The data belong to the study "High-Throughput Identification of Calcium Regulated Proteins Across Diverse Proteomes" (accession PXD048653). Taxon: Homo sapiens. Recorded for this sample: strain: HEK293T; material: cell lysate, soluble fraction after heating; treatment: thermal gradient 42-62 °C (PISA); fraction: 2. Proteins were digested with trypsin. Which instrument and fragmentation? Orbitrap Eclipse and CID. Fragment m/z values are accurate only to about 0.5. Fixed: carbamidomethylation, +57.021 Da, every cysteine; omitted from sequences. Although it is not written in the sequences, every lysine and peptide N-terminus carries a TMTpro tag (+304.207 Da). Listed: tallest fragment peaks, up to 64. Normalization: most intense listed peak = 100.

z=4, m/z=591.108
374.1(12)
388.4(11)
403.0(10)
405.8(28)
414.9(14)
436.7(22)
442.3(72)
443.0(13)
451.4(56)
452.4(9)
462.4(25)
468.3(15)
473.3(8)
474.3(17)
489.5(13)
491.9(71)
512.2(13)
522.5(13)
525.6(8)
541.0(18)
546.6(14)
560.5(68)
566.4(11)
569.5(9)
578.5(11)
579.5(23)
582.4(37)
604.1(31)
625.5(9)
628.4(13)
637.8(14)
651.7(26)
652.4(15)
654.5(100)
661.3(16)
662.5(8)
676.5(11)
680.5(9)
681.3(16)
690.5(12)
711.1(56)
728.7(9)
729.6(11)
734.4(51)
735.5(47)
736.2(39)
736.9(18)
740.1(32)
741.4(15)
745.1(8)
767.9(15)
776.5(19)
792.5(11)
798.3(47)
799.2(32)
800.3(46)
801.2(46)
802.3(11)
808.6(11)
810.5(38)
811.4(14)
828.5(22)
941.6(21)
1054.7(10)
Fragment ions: 442.3 [y2++], 451.4 [y1], 452.4 [y1 isotope], 468.3 [b1], 491.9 [y3++], 560.5 [y4++], 578.5 [b7++], 604.1 [y5++], 628.4 [b2], 654.5 [y6++], 690.5 [b9++], 711.1 [y7++], 740.1 [b10++], 741.4 [b3], 767.9 [y8++], 828.5 [b4], 941.6 [b5], 1054.7 [b6]
Proposed peptides:
- YCLSILTSHVKK (0.99)
Elemental formula: C89[13C]21H184N20[15N]6O27S
Explained intensity: 41%
Bond coverage: 11 of 11
Protein: Elongator complex protein 1 (ELP1, O95163)
Species: Homo sapiens
Observed mass: 2360.403 Da
Stretches of unproven order: none